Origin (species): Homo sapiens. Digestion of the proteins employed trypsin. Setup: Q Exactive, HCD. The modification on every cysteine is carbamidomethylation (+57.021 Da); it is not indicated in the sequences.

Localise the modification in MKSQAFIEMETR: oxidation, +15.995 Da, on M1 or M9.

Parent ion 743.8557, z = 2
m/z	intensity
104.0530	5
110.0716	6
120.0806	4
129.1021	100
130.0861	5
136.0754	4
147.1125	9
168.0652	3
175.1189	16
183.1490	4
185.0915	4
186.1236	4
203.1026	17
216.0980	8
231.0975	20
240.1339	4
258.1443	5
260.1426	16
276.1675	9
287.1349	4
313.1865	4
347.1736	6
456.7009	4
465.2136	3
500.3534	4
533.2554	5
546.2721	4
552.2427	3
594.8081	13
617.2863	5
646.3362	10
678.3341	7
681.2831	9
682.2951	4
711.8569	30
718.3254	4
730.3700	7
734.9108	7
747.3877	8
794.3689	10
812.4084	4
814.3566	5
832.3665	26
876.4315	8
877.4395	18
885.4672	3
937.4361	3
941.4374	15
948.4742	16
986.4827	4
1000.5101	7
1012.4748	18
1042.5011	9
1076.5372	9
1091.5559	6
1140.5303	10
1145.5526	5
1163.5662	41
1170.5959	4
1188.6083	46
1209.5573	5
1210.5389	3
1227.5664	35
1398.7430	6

It is on M9, making the peptide MKSQAFIEM[+15.9949]ETR. The observation of b2 at 260.1426, y8 at 1012.4748 and y10 at 1227.5664 is consistent with M9 and inconsistent with M1.

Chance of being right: 99%
Fragment assignments: y10-CH4SO 1163.5662 | y10 1227.5664 | p-CH4SO^2 711.8569 | y8 1012.4748 | y7-CH4SO 877.4395 | y8-CH4SO 948.4742 | y1 175.1189 | b2 260.1426 | y7 941.4374 | y11-CH4SO^2 646.3362 | y9 1140.5303 | y6 794.3689 | y2 276.1675 | y5 681.2831 | y9-CH4SO 1076.5372 | y11^2 678.3341 | y6-CH4SO 730.3700 | b3 347.1736 | y5-CH4SO 617.2863 | y10-H2O 1209.5573 | imm(M) 104.0530 | internal SQA 287.1349 | b5 546.2721 | imm(F) 120.0806 | y10-NH3 1210.5389 | y4 552.2427